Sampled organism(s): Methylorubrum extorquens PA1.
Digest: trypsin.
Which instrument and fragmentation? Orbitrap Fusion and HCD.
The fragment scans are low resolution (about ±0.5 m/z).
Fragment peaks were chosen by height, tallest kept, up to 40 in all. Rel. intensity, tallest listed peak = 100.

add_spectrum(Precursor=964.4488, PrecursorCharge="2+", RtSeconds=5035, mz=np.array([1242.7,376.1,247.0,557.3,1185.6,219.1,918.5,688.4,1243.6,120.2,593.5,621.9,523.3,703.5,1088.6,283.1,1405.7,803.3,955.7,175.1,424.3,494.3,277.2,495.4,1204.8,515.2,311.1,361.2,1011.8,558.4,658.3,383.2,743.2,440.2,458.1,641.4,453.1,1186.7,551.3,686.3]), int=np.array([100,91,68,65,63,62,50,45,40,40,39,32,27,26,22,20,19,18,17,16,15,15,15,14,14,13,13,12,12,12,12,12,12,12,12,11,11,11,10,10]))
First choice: FVEFYGPGLDDMPVADR (confident)
PTMs: none
Precursor mass error: +0.4 ppm
Share of listed intensity explained: 78%
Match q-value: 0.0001
Neutral mass: 1926.883 Da
Annotation:
* 175.1 = y1
* 219.1 = a2
* 247.0 = b2
* 361.2 = y3
* 376.1 = b3
* 523.3 = b4
* 557.3 = y5
* 558.4 = y5 isotope
* 593.5 = y11++
* 621.9 = y12++
* 658.3 = a5
* 686.3 = b5
* 688.4 = y6
* 703.5 = y13++
* 743.2 = b6
* 803.3 = y7
* 918.5 = y8
* 955.7 = prec-H2O++
* 1088.6 = y10
* 1185.6 = y11
* 1186.7 = y11 isotope
* 1242.7 = y12
* 1243.6 = y12 isotope
* 1405.7 = y13